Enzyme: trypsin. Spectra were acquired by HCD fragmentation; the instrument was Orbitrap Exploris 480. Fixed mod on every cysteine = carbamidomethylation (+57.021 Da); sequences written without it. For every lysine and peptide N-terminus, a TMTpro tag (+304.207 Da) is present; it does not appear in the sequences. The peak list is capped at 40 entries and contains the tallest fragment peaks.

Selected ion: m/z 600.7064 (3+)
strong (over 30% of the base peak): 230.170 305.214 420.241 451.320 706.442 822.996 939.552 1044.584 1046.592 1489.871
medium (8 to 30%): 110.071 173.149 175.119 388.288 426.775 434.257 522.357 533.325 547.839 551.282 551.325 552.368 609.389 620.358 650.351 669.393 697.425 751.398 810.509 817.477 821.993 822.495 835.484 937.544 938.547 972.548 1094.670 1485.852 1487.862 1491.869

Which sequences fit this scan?
DKIEPSAK (99%)

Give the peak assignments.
[(451.320, "y1"), (522.357, "y2"), (609.389, "y3"), (706.442, "y4"), (835.484, "y5"), (420.241, "b1"), (426.775, "b2 2+"), (1094.670, "b4"), (547.839, "b4 2+"), (817.477, "y5-H2O"), (305.214, "tag ion")]

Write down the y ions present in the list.
y1, y2, y3, y4 and y5.

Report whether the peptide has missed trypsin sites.
The sequence shows 1: after K2.